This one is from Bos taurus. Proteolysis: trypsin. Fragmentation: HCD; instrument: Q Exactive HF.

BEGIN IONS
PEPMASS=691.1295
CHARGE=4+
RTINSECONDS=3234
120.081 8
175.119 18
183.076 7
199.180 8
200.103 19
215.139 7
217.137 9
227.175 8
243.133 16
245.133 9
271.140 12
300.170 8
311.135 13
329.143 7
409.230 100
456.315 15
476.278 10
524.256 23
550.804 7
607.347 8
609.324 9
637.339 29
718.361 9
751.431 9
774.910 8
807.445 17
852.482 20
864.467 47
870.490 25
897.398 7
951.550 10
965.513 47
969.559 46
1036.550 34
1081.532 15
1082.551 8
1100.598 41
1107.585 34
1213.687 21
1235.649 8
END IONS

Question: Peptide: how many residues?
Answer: 26 residues in total.

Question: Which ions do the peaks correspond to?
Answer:
- y(1)+, 175.119
- y(3)+, 409.230
- y(4)+, 524.256
- y(5)+, 637.339
- y(7)+, 807.445
- y(8)+, 864.467
- y(9)+, 965.513
- y(10)+, 1036.550
- y(11)+, 1107.585
- y(12)+, 1235.649
- y(14)++, 718.361
- y(15)++, 774.910
- b(4)+, 456.315
- b(8)+, 870.490
- b(9)+, 969.559
- b(10)+, 1100.598
- b(10)++, 550.804
- b(11)+, 1213.687
- b(11)++, 607.347
- y(12)-H2O++, 609.324
- b(7)-H2O+, 751.431
- b(8)-H2O+, 852.482
- b(9)-H2O+, 951.550
- b(9)-H2O++, 476.278
- internal-LI-CO, 199.180
- internal-AQ, 200.103
- internal-IT, 215.139
- internal-ML-CO, 217.137
- internal-LI, 227.175
- internal-LE, 243.133
- internal-ML, 245.133
- internal-AQA, 271.140
- internal-EAQ-H2O, 311.135
- internal-EAQ, 329.143

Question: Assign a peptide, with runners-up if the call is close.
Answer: KLITPESTVMLLEAQAATGGIIDPHR
Certainty: 99%
Also possible: -

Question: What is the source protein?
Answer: Desmoplakin (DSP, E1BKT9), residues 2048 to 2073.

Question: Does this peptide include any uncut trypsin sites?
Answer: Cleavage was missed after K1, for a total of 1.

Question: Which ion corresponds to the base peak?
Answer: For m/z 409.230, the assignment is y(3)+: the last 3 residues (PHR), charge 1+.